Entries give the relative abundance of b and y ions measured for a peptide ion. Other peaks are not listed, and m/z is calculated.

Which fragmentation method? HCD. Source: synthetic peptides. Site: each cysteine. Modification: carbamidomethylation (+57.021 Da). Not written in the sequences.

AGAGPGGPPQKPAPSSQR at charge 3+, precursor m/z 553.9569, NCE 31
129.0659 16 b2
175.1190 3 y1
200.1030 10 b3
257.1244 13 b4
287.6508 11 y5++
303.1775 1 y2
323.1694 5 y6++
354.1772 1 b5
371.6957 14 y7++
390.2096 2 y3
411.1987 2 b6
435.7432 5 y8++
468.2201 3 b7
477.2416 4 y4
499.7725 1 y9++
543.7881 1 b13++
548.2989 15 y10++
565.2729 1 b8
574.2944 40 y5
596.8253 62 y11++
625.3360 24 y12++
645.3315 8 y6
653.8467 50 y13++
679.3466 1 b16++
702.3731 100 y14++
730.8839 61 y15++
742.3842 75 y7
743.3759 22 b17++
766.4024 14 y16++
790.3842 5 b10
794.9131 11 y17++
870.4792 6 y8
918.4792 1 b11
998.5378 1 y9
1015.5320 1 b12
1086.5691 1 b13
1095.5906 5 y10
1192.6433 1 y11
1306.6863 1 y13

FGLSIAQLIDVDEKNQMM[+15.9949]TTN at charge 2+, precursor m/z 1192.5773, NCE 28
133.0608 12 y1
205.0972 33 b2
234.1084 29 y2
318.1812 52 b3
335.1561 23 y3
405.2133 88 b4
482.1915 28 y4
518.2973 32 b5
589.3344 34 b6
613.2320 24 y5
717.3930 65 b7
741.2906 8 y6
830.4771 100 b8
855.3335 11 y7
886.4649 9 b16++
943.5612 36 b9
951.9851 7 b17++
983.4285 49 y8
1058.5880 25 b10
1112.4711 55 y9
1126.5505 12 b20++
1157.6565 10 b11
1227.4980 87 y10
1272.6835 8 b12
1326.5664 39 y11
1401.7261 9 b13
1441.5934 86 y12
1529.8210 8 b14
1554.6775 70 y13
1643.8639 12 b15
1667.7615 42 y14
1771.9225 14 b16
1795.8201 15 y15
1866.8572 24 y16

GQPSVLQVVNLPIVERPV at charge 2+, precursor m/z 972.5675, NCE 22
186.0873 4 b2
215.1390 3 y2
283.1401 1 b3
370.1721 2 b4
371.2401 9 y3
469.2405 9 b5
500.2827 10 y4
582.3246 13 b6
599.3511 13 y5
710.3832 11 b7
712.4352 1 y6
738.4509 1 y13++
787.9850 1 y14++
809.4880 67 y7
865.5016 11 b16++
880.0275 100 y16++
908.5200 18 b9
914.0280 1 b17++
922.5720 13 y8
1022.5629 6 b10
1036.6150 25 y9
1135.6470 52 b11
1135.6833 52 y10
1232.6997 1 b12
1234.7518 14 y11
1345.7838 4 b13
1362.8103 12 y12
1444.8522 3 b14
1475.8944 11 y13
1573.8948 2 b15
1574.9629 2 y14
1661.9949 1 y15
1729.9960 1 b16
1759.0476 1 y16

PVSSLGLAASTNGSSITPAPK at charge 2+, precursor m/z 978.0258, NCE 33
147.1128 12 y1
197.1284 44 b2
244.1656 77 y2
284.1605 43 b3
315.2027 7 y3
371.1925 37 b4
412.2554 100 y4
484.2766 10 b5
513.3031 55 y5
541.2980 18 b6
626.3872 31 y6
654.3821 14 b7
713.4192 11 y7
725.4192 21 b8
796.4564 11 b9
800.4512 8 y8
857.4727 16 y9
971.5156 19 y10
1072.5634 19 y11
1159.5953 48 y12
1230.6324 54 y13
1301.6696 71 y14
1414.7537 13 y15
1471.7751 47 y16

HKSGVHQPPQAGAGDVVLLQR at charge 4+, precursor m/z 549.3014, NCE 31
175.1190 18 y1
208.6344 3 y3++
265.1765 6 y4++
266.1612 4 b2
303.1775 22 y2
314.7107 8 y5++
366.1931 8 b10+++
387.7039 5 b7++
389.8721 5 b11+++
408.8793 11 b12+++
416.2616 55 y3
436.2303 9 b8++
489.9078 9 b15+++
529.3456 100 y4
548.7859 31 b10++
584.3045 19 b11++
612.8152 47 b12++
628.4141 70 y5
646.3420 6 b6
648.3338 19 b13++
676.8445 6 b14++
727.4825 11 y6
734.3580 95 b15++
774.4006 26 b7
783.8922 52 b16++
833.4265 21 b17++
899.5309 9 y8

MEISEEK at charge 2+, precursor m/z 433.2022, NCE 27
147.1128 8 y1
261.0904 63 b2
276.1554 15 y2
303.1607 1 y5++
374.1744 4 b3
405.1980 9 y3
461.2065 1 b4
492.2300 48 y4
605.3141 100 y5
734.3567 59 y6

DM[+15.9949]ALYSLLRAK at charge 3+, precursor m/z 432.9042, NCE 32
147.1128 6 y1
218.1499 6 y2
244.1712 6 y4++
263.0696 37 b2
300.7132 8 y5++
334.1067 31 b3
344.2292 14 y6++
374.2510 25 y3
425.7609 44 y7++
447.1908 7 b4
482.3029 29 y8++
487.3351 92 y4
517.8215 20 y9++
591.3392 1 y10++
600.4191 47 y5
610.2542 1 b5
687.4512 100 y6
697.2861 1 b6
850.5145 61 y7
963.5986 2 y8

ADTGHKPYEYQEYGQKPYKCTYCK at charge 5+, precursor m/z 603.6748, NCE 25
147.1128 7 y1
187.0713 46 b2
288.1190 11 b3
307.1435 10 y2
366.1462 35 y5++
373.8369 4 y8+++
430.1937 4 y6++
430.8632 5 b11+++
435.7089 5 b8++
459.2214 3 y10+++
470.2068 12 y3
473.8773 4 b12+++
478.2286 12 y11+++
482.1994 9 b5
500.2302 14 b9++
532.5830 100 y12+++
560.2517 56 y8++
571.2545 26 y4
575.5972 9 y13+++
581.7618 24 b10++
610.2944 15 b6
618.2834 21 y14+++
624.2992 20 y9++
645.7911 36 b11++
672.6379 27 y15+++
688.3285 9 y10++
710.3124 99 b12++
715.6520 9 y16+++
716.8392 82 y11++
719.3289 7 b18+++
731.2851 22 y5
762.0272 12 b19+++
791.8441 7 b13++
798.3709 41 y12++
802.3574 10 y18+++
815.3707 4 b20+++
820.3548 5 b14++
845.0557 3 y19+++
862.8922 29 y13++
884.3841 8 b15++
926.9214 5 y14++
999.4531 3 b9
1008.4531 4 y15++
1078.4896 3 b18++
1119.4962 7 y8

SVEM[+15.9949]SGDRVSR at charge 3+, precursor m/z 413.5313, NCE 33
175.1190 45 y1
187.1077 31 b2
259.1639 45 y4++
262.1510 13 y2
316.1503 5 b3
316.6774 5 y5++
345.1881 18 y6++
361.2194 7 y3
388.7041 54 y7++
462.2218 32 y8++
526.7431 100 y9++
576.2773 7 y10++

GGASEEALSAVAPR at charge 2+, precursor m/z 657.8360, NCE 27
115.0502 1 b2
175.1190 3 y1
186.0873 9 b3
272.1717 40 y2
273.1194 12 b4
343.2088 62 y3
402.1619 10 b5
442.2773 26 y4
513.3143 36 y5
521.7800 1 y10++
531.2045 10 b6
565.2960 2 y11++
600.3464 100 y6
602.2416 17 b7
713.4304 64 y7
715.3257 15 b8
784.4676 61 y8
802.3577 5 b9
873.3948 4 b10
913.5101 51 y9
972.4633 6 b11
1042.5527 20 y10
1129.5848 7 y11

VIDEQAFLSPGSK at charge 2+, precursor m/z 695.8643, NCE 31
147.1128 2 y1
213.1598 31 b2
234.1448 5 y2
291.1663 6 y3
328.1867 22 b3
388.2191 100 y4
457.2293 12 b4
467.7533 1 y9++
475.2511 62 y5
585.2878 4 b5
588.3351 26 y6
656.3250 6 b6
735.4036 42 y7
803.3934 3 b7
806.4407 49 y8
916.4775 3 b8
934.4993 20 y9
1063.5419 16 y10
1178.5688 70 y11
1291.6528 4 y12

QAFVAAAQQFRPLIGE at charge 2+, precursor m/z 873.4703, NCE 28
148.0604 4 y1
200.1030 41 b2
205.0819 5 y2
347.1714 84 b3
446.2398 29 b4
517.2769 19 b5
528.3028 48 y5
588.3140 17 b6
609.8226 7 b11++
650.8541 2 y12++
658.3489 1 b12++
659.3511 13 b7
684.4039 44 y6
700.3882 2 y13++
714.8909 10 b13++
771.4330 8 b14++
773.9225 2 y14++
787.4097 7 b8
799.9437 3 b15++
831.4723 44 y7
915.4683 7 b9
959.5309 38 y8
1062.5367 5 b10
1087.5895 55 y9
1158.6266 73 y10
1218.6378 35 b11
1229.6637 84 y11
1300.7008 100 y12
1399.7692 36 y13
1428.7747 4 b13
1546.8376 16 y14
1617.8748 2 y15